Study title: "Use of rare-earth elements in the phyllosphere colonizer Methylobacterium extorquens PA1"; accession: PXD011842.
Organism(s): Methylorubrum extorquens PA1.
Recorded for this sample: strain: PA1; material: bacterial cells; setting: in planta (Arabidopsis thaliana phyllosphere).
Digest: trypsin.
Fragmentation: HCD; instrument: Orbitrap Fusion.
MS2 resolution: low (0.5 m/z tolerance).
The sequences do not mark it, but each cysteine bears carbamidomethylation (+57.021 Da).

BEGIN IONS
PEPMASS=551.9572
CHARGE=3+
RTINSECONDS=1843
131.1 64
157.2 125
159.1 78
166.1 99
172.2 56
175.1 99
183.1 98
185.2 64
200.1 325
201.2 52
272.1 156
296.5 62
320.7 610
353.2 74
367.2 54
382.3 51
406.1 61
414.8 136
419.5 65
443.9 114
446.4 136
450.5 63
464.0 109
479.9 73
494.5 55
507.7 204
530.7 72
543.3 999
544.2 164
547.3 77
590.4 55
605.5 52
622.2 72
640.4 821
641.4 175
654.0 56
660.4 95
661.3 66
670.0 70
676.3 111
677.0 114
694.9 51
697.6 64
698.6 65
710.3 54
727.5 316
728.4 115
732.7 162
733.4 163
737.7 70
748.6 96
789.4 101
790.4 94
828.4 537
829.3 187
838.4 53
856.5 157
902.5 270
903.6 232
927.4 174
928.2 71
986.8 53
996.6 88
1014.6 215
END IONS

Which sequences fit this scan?
SAERPTGEVSPPSAIR (99%)

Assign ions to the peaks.
y5: 543.3
y6: 640.4
y6^2: 320.7
b8: 828.4
y7: 727.5
b10: 1014.6
b10^2: 507.7
b8+i: 829.3
y6+i: 641.4
b9: 927.4
y5+i: 544.2
y5^2: 272.1
y4: 446.4
b8^2: 414.8
y1-18: 157.2
y7+i: 728.4
y1: 175.1
y14^2: 748.6
b2: 159.1
b11-18^2: 547.3
a2: 131.1
y7-17: 710.3

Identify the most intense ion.
At m/z 543.3: y5, corresponding to the last 5 residues (PSAIR), charge 1+.

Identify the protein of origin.
Serine/threonine protein kinase (KEC54_22785, A0AAX3WCG6), residues 55 to 70 (not unique: other genes encoding it, 2).

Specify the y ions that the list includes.
y1, y4, y5, y6, y7 and y14.

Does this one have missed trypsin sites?
Count: 0.